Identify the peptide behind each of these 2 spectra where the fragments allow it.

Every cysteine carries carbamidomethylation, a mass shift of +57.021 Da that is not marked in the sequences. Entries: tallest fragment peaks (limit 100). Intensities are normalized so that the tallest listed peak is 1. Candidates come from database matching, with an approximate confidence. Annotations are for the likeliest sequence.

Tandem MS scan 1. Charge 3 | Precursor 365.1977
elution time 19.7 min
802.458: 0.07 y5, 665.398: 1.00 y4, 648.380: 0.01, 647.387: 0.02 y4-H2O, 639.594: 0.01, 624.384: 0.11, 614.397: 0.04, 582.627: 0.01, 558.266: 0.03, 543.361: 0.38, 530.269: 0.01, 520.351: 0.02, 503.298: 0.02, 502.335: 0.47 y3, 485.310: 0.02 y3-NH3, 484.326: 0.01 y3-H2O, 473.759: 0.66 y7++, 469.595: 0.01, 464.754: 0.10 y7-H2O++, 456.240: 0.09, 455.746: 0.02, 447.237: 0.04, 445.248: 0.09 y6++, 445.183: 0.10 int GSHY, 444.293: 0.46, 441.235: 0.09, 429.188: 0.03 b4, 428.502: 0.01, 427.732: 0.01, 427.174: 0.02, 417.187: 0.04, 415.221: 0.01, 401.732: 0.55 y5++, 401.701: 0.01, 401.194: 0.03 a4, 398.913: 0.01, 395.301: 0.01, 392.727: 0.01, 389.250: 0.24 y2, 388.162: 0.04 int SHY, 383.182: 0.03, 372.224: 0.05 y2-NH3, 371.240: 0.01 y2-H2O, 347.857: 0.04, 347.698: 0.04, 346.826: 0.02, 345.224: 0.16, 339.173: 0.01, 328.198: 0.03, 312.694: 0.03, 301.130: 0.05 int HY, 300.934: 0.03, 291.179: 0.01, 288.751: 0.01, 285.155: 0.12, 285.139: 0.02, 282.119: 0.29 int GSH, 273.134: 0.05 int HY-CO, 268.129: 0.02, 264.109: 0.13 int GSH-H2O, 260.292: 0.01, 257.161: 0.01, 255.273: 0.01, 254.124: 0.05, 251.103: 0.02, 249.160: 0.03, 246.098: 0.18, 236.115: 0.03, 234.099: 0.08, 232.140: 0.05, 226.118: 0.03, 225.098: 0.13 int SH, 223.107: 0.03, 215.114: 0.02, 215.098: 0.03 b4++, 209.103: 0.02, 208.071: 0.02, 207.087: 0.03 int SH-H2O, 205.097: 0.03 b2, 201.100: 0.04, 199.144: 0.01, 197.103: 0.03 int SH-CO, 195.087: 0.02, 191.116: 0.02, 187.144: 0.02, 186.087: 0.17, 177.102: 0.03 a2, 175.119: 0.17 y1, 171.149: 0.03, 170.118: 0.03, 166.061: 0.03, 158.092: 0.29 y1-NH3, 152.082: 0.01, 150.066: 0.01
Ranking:
#1 FGSHYIK(+86.04)R, 0.45
#2 FGSHYLK(+86.04)R, 0.45
The I/L forms fit the peaks equally well.

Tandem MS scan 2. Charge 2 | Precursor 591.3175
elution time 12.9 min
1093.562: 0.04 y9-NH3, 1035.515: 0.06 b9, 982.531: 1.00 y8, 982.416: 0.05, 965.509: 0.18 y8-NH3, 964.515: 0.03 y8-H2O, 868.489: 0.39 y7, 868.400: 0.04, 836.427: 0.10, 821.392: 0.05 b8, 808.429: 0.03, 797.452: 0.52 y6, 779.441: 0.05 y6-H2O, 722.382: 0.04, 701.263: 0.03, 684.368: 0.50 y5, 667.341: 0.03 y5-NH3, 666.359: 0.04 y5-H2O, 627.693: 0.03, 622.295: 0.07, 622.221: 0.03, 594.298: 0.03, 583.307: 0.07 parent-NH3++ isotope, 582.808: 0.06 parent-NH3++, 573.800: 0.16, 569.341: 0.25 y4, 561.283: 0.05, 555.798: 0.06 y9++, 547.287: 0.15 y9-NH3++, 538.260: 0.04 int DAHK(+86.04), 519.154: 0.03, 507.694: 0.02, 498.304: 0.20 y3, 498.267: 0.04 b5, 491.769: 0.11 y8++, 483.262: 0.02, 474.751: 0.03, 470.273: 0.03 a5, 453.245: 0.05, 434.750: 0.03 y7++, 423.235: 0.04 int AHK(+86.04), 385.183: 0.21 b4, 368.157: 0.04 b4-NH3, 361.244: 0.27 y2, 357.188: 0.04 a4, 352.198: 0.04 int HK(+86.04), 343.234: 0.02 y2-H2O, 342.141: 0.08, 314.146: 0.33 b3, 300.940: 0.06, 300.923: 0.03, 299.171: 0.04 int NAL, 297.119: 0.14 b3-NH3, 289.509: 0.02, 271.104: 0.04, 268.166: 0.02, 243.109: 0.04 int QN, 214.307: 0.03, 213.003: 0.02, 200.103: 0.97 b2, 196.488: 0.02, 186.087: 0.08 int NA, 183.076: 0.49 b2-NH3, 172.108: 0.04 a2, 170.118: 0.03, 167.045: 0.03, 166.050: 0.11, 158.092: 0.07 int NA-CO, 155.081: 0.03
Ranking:
#1 AQNALDAHK(+86.04)K, 0.80
#2 AQNALDAHKK(+86.04), 0.10
These differ only in where the modification sits.

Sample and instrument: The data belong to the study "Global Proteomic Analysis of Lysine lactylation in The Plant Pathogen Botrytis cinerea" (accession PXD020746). Proteome-wide survey of lysine lactylation in the necrotrophic plant pathogen Botrytis cinerea. Mycelial proteins from a pooled set of cultures were digested, lactylated peptides were enriched with a pan anti-lactyllysine antibody and identified by LC-MS/MS; there is no comparison between conditions. Sample details: organism: Botrytis cinerea; strain: B05.10; material: mycelium; genotype: wild type; medium: YEPD; extract: anti-lactyllysine enriched tryptic peptides. Protease for the digest: trypsin. Precursors were fragmented using HCD; instrument: Q Exactive HF.